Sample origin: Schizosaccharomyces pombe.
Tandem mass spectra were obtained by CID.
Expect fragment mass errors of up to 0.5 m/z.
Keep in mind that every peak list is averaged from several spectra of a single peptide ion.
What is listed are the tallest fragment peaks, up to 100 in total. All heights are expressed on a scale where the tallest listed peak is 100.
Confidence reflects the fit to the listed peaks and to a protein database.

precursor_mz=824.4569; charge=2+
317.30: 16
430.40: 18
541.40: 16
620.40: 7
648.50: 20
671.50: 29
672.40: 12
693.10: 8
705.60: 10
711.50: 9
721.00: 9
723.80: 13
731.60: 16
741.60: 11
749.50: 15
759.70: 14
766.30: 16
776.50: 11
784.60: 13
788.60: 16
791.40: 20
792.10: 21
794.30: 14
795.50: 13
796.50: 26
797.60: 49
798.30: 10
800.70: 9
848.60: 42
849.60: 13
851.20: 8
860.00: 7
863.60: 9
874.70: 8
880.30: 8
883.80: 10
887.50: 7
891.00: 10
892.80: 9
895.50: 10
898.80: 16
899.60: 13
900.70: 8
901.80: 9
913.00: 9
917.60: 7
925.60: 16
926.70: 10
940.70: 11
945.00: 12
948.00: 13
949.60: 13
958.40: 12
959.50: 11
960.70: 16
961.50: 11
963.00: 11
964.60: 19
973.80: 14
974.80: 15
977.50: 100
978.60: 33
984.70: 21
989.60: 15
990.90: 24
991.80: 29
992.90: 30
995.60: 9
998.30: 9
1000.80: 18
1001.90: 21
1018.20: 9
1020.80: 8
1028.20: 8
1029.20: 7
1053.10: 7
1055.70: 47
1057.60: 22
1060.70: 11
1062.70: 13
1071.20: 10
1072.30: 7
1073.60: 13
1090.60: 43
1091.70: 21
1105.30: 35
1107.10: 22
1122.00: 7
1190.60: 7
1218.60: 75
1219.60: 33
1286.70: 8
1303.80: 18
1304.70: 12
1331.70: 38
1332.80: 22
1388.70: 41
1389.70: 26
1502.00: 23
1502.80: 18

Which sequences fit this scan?
RNFTETVELQIGLK
Confidence: 0.99

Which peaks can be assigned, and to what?
- 317.30: y3
- 430.40: y4
- 541.40: y5-NH3
- 620.40: a5
- 671.50: y6
- 672.40: y6 M+1
- 749.50: b6
- 848.60: b7
- 849.60: b7 M+1
- 899.60: y8
- 900.70: y8 M+1
- 977.50: b8
- 978.60: b8 M+1
- 1073.60: b9-NH3
- 1090.60: b9
- 1091.70: b9 M+1
- 1190.60: a10
- 1218.60: b10
- 1219.60: b10 M+1
- 1331.70: b11
- 1332.80: b11 M+1
- 1388.70: b12
- 1389.70: b12 M+1